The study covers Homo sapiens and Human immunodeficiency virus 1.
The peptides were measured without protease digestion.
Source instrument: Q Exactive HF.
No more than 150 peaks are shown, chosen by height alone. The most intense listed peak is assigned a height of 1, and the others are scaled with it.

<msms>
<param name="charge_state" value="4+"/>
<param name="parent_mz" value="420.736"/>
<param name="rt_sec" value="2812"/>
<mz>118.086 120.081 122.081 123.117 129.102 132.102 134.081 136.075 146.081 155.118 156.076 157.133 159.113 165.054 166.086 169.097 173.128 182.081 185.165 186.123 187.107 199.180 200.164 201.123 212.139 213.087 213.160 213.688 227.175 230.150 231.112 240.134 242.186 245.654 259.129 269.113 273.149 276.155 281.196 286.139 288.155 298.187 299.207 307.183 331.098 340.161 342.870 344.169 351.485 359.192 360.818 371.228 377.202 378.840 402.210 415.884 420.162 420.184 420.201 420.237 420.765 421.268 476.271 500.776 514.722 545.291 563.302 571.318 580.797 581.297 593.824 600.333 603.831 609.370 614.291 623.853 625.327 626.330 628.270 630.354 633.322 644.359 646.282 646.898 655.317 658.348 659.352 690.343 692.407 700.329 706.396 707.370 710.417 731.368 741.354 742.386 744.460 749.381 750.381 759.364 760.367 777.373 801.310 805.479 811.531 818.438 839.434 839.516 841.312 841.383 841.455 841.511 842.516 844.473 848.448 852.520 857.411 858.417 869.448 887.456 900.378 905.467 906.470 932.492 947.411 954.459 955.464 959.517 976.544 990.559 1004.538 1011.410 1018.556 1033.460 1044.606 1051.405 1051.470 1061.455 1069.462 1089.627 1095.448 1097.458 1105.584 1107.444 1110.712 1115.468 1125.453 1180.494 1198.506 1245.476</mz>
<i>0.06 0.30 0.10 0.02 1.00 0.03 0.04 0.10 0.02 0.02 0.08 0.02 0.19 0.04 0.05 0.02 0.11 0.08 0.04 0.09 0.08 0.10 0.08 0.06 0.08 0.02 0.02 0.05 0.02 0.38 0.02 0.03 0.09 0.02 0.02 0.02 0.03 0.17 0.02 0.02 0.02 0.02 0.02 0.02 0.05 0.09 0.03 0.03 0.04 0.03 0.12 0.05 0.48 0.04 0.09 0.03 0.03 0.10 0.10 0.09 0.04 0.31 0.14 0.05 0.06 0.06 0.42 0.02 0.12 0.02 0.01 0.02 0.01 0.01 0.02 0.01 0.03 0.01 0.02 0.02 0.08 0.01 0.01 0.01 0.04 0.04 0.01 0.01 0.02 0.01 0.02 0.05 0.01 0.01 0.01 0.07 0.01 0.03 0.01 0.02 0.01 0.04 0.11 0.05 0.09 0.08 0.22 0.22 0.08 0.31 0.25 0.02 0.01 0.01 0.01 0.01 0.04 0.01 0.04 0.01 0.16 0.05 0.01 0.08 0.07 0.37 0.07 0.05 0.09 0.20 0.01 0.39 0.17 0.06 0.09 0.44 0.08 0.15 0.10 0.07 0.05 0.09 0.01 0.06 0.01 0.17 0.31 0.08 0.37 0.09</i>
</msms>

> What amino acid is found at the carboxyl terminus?
E, that is, glutamate.

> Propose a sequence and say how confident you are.
LKEFDGKSLVSVTKE - 99%

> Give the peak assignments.
F immonium 120.081, b2 242.186, y2-17 259.129, y5-18^2+ 273.149, y2 276.155, y3-18 359.192, b3 371.228, y3 377.202, y4 476.271, b9-18^2+ 500.776, y5-18 545.291, y5 563.302, b11-18^2+ 593.824, b5 633.322, y6-18 644.359, b6 690.343, b7 818.438, y8-18 844.473, b8-18 887.456, b8 905.467, b8 isotope 906.470, a9 990.559, b9 1018.556

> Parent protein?
Heat shock protein HSP 90-beta (HSP90AB1, P08238, Homo sapiens), residues 525 to 539; the same sequence is also encoded elsewhere (other genes: 2).